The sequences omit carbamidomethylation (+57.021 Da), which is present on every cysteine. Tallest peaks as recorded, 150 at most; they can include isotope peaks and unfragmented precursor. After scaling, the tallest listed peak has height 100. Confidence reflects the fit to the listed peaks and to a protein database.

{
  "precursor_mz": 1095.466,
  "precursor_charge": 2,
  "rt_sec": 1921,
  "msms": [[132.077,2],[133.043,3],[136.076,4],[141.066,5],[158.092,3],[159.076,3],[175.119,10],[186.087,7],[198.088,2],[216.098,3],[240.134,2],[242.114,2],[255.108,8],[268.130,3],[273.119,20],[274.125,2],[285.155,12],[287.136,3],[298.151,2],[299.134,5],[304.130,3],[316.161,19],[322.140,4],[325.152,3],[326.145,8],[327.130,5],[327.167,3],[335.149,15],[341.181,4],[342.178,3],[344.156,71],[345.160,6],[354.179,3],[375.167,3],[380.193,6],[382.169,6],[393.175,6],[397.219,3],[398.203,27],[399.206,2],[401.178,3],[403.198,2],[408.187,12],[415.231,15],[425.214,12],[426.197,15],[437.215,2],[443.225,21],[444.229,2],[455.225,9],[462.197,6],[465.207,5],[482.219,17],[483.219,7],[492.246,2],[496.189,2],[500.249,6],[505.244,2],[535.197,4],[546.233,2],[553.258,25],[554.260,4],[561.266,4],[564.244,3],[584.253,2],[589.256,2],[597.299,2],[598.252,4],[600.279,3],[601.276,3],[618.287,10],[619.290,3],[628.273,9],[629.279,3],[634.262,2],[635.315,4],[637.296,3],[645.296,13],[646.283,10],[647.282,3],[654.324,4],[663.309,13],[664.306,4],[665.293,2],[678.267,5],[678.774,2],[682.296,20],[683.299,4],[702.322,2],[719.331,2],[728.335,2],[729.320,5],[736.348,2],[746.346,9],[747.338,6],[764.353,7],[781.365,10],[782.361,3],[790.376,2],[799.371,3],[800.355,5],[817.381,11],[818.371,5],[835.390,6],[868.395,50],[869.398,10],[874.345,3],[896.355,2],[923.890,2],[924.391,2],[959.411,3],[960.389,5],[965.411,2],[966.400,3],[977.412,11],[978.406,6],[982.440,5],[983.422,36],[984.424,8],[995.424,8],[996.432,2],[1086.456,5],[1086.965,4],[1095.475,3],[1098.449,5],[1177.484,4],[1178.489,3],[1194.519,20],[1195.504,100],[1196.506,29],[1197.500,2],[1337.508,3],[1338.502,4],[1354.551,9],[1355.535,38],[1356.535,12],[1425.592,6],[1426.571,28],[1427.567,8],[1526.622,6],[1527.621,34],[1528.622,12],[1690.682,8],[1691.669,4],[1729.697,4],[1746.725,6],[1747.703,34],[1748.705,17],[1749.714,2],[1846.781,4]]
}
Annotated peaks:
175.12 → y1
335.15 → y2
482.22 → y3
553.26 → y4
682.30 → y5
781.37 → y6
868.40 → y7
983.42 → y8
1098.45 → y9
1195.50 → y10
598.25 → y10^2
1355.54 → y11
678.27 → y11^2
1426.57 → y12
1527.62 → y13
1690.68 → y14
1747.70 → y15
1846.78 → y16
923.89 → y16^2
959.41 → y17^2
159.08 → b2
273.12 → b3
344.16 → b4
443.23 → b5
500.25 → b6
663.31 → b7
764.35 → b8
835.39 → b9
995.42 → b10
158.09 → y1-17
965.41 → y8-18
966.40 → y8-17
1177.48 → y10-18
1338.50 → y11-17
1729.70 → y15-18
141.07 → b2-18
255.11 → b3-18
326.15 → b4-18
327.13 → b4-17
425.21 → b5-18
426.20 → b5-17
645.30 → b7-18
646.28 → b7-17
746.35 → b8-18
817.38 → b9-18
818.37 → b9-17
977.41 → b10-18
316.16 → a4
415.23 → a5
635.32 → a7
1086.46 → precursor-18^2
186.09 → internal NA
198.09 → internal TN-18
216.10 → internal TN
285.16 → internal NAV
287.14 → internal TNA
304.13 → internal GYT-18
322.14 → internal GYT
342.18 → internal NAVG
393.18 → internal GYTA
133.04 → immonium C(cam)
136.08 → immonium Y
274.13 → b3 M+1
345.16 → b4 M+1
444.23 → b5 M+1
483.22 → y3 M+1
554.26 → y4 M+1
647.28 → b7-17 M+1
664.31 → b7 M+1
678.77 → y11^2 M+1
683.30 → y5 M+1
782.36 → y6 M+1
869.40 → y7 M+1
924.39 → y16^2 M+1
984.42 → y8 M+1
996.43 → b10 M+1
1086.97 → precursor-18^2 M+1
1178.49 → y10-18 M+1
1196.51 → y10 M+1
1197.50 → y10 M+2
1356.54 → y11 M+1
1427.57 → y12 M+1
1528.62 → y13 M+1
1748.71 → y15 M+1
1749.71 → y15 M+2
Likeliest peptide: GTNAVGYTACPDN(deam)SVEAFCR
Confidence: 0.99
Runners-up: -
Calculated monoisotopic mass: 2188.9154 Da
Cleavages seen: 18 of 19
From protein: pyruvate carboxylase (BN1205_032410, V4YQK1)
Organism: Toxoplasma gondii

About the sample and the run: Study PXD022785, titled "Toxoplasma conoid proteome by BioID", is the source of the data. The sample was obtained from Toxoplasma gondii RH. The study sought to identify conoid-associated proteins in Toxoplasma gondii tachyzoites by proximity biotinylation (BioID). Three apical bait proteins (SAS6L, RNG2, MORN3) were fused to the biotin ligase BirA*, and streptavidin-enriched proteins were compared with those from the untagged parental line by label-free spectral counting. Sample details: strain: RH Δku80 TATi; material: tachyzoites; treatment: biotin; dose: 150 µM; time: 24 h; medium: ED1 medium in human foreskin fibroblasts; extract: streptavidin pulldown. Peptides were generated by digestion with trypsin. The instrument in this experiment was Q Exactive.